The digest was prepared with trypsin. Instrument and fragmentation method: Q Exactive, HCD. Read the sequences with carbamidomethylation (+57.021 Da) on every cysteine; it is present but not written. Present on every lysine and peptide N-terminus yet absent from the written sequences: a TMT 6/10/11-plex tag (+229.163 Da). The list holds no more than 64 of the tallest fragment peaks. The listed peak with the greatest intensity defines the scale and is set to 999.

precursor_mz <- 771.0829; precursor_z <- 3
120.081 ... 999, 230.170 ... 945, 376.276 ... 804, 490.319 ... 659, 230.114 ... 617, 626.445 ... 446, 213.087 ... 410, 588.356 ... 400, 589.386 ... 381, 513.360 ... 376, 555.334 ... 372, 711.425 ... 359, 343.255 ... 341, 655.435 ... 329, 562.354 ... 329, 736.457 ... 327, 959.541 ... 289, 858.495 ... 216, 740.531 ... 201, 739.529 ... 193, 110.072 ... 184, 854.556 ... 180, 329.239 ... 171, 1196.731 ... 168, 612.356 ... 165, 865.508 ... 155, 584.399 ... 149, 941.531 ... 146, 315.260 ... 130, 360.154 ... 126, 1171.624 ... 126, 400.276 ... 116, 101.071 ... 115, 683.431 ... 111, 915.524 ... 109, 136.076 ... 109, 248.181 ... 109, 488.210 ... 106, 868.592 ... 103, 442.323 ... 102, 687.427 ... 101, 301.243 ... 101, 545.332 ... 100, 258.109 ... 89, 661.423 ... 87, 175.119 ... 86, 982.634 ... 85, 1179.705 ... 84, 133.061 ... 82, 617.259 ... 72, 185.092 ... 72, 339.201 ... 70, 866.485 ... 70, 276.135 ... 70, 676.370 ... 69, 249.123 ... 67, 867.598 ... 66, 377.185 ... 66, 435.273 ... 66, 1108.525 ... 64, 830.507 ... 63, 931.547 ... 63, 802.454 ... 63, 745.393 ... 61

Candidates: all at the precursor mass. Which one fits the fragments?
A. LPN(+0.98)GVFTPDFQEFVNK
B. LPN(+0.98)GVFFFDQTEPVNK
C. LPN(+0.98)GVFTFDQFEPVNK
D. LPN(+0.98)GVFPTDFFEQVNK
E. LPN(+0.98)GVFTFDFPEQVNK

LPN(+0.98)GVFTPDFQEFVNK, option A. Looking at matched b and y ions, we get 11 for A, 8 for B, 9 for C, 9 for D and 9 for E.

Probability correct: 98%
Annotation:
y1: 376.276
y2: 490.319
y3: 589.386
y4: 736.457
b1: 343.255
b3: 555.334
b4: 612.356
b5: 711.425
b6: 858.495
b7: 959.541
b9: 1171.624
b7-H2O: 941.531
a1: 315.260
a5: 683.431
a7: 931.547
PN(+0.98)-CO internal: 185.092
PN(+0.98) internal: 213.087
QE-CO internal: 230.114
FT internal: 249.123
QE internal: 258.109
FQ internal: 276.135
PDF internal: 360.154
PDFQE internal: 617.259
imm. Q: 101.071
imm. F: 120.081
whole tag: 230.170